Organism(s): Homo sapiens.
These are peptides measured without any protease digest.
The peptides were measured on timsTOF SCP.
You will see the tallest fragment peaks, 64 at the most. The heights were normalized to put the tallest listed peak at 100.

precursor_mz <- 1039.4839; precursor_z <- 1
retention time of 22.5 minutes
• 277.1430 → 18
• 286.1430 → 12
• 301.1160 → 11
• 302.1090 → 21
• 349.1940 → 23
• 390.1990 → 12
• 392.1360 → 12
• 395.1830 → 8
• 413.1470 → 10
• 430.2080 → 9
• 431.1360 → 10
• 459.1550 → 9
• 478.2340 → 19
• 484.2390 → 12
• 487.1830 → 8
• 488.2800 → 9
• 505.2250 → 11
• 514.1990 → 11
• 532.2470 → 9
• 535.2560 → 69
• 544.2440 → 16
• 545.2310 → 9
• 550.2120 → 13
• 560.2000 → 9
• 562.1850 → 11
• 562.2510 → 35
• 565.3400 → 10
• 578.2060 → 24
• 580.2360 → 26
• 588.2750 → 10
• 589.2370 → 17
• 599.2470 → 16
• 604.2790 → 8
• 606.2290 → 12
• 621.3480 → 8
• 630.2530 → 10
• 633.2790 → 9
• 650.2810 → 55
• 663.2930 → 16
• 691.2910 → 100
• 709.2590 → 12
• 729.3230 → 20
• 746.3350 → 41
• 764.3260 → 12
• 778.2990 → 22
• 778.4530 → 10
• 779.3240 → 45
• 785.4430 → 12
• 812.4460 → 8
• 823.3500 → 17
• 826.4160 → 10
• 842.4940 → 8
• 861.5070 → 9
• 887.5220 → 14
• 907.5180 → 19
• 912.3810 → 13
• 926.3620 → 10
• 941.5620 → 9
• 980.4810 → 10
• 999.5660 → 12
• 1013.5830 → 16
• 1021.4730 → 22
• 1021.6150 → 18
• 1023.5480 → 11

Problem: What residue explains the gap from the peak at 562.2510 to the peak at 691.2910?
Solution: It works out to 129.0400, which fits glutamate (E) (residue mass 129.0426).

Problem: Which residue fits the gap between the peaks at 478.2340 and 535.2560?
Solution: Gap 57.0220: glycine (G), residue mass 57.0215.

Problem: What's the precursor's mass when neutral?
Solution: 1038.477 Da, from (m/z − 1.00728) × 1.

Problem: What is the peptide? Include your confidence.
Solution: LFEDGEMAK, 99%

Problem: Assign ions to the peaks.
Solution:
ion	m/z
y3 +MAK	349.19
y4 +E	478.23
y5 +G	535.26
y6 +D	650.28
y7 +E	779.32
b3 +LFE	390.20
b4 +D	505.23
b5 +G	562.25
b6 +E	691.29
b5-H2O	544.24
a6	663.29
precursor-H2O	1021.47
int. EDGE	431.14

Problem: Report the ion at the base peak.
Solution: What appears at m/z 691.2910 is b6, namely the first 6 residues (LFEDGE), charge 1+.

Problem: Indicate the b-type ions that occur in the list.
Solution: b3, b4, b5 and b6.

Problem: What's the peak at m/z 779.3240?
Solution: m/z 779.3240 is due to y7, that is, the last 7 residues (EDGEMAK), charge 1+.